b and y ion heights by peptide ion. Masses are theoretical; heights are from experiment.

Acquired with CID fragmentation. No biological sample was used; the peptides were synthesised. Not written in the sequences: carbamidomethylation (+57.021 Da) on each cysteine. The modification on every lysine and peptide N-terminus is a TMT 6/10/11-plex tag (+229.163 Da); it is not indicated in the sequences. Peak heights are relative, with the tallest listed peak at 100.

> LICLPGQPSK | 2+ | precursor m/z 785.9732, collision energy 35
343.254	19	b1
376.276	10	y1
421.750	1	y6^2+
456.338	20	b2
463.308	2	y2
560.361	58	y3
616.369	37	b3
688.419	3	y4
729.453	66	b4
745.441	5	y5
826.506	1	b5
842.493	100	y6
883.527	4	b6
955.577	13	y7
1011.586	34	b7
1115.608	24	y8
1195.671	3	b9
1228.692	16	y9

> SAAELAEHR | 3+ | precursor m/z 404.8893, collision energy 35
156.593	7	y2^2+
175.119	10	y1
221.114	4	y3^2+
256.632	21	y4^2+
312.178	28	y2
313.174	53	y5^2+
377.696	4	y6^2+
388.239	12	b2
441.220	48	y3
459.276	29	b3
512.258	73	y4
519.775	10	b8^2+
588.319	100	b4
625.342	15	y5
701.403	23	b5
754.384	1	y6
772.440	3	b6
901.483	4	b7

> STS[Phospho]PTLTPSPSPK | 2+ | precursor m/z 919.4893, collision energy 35
317.202	4	b1
376.276	14	y1
418.250	2	b2
471.777	2	y7^2+
473.328	41	y2
560.361	4	y3
585.248	6	b3
657.413	40	y4
682.301	2	b4
710.868	1	y11^2+
744.445	11	y5
783.349	5	b5
841.498	100	y6
896.433	18	b6
942.546	58	y7
997.480	4	b7
1055.630	10	y8
1094.533	2	b8
1181.565	2	b9
1253.730	89	y10
1278.618	4	b10
1365.650	3	b11
1462.703	1	b12